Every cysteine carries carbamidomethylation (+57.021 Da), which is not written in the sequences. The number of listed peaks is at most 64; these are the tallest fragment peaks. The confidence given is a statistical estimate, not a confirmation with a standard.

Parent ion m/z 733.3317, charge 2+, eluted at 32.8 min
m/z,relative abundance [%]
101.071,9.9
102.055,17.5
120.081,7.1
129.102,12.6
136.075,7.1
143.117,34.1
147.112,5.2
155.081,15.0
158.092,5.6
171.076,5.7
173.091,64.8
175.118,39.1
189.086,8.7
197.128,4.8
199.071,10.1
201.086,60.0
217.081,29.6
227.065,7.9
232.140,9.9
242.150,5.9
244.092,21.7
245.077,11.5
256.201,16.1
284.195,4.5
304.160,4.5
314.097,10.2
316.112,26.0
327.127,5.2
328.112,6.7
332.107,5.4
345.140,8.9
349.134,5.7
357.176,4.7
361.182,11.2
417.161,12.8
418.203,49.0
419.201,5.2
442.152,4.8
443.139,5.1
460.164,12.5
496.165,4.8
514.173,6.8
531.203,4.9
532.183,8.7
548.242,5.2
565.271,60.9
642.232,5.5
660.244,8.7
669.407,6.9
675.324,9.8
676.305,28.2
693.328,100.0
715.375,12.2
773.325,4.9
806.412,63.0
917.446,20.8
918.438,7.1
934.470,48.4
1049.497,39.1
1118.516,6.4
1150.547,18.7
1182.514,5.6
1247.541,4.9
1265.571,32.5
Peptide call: AEDTDQIQFGGER (very strong, 99%)
Molecular formula: C60H92N18O25 | Calculated mass: 1464.6481 Da | Precursor mass error: +0.5 ppm | Intensity explained: 82% | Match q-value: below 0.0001 | Source protein: Uncharacterized protein (PHATRDRAFT_49871, B7GC50) | Position in protein: 41-53 | Observed mass: 1464.649 Da | Order not fixed by the main ion series: A1-E2
Labelled peaks:
  101.071 Imm-Q
  102.055 Imm-E
  120.081 Imm-F
  158.092 y1-NH3
  173.091 a2
  175.118 y1
  189.086 int(DT-CO)
  199.071 int(DT-H2O)
  201.086 b2
  217.081 int(DT)
  227.065 int(ED-H2O)
  242.150 int(QI)
  244.092 int(DQ)
  245.077 int(ED)
  304.160 y2
  314.097 int(DTD-H2O)
  316.112 b3
  327.127 int(TDQ-H2O)
  332.107 int(DTD)
  345.140 int(TDQ)
  357.176 int(DQI)
  361.182 y3
  417.161 b4
  418.203 y4
  460.164 int(DTDQ)
  514.173 b5-H2O
  532.183 b5
  548.242 y5-NH3
  565.271 y5
  642.232 b6-H2O
  660.244 b6
  675.324 y6-H2O
  676.305 y6-NH3
  693.328 y6
  773.325 b7
  806.412 y7
  917.446 y8-NH3
  934.470 y8
  1049.497 y9
  1150.547 y10
  1265.571 y11

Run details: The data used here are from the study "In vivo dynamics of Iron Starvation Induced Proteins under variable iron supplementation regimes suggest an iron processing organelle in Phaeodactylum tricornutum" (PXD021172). Sample species: Phaeodactylum tricornutum. Proteins were cut into peptides with trypsin. The mass spectrometer was Q Exactive Plus.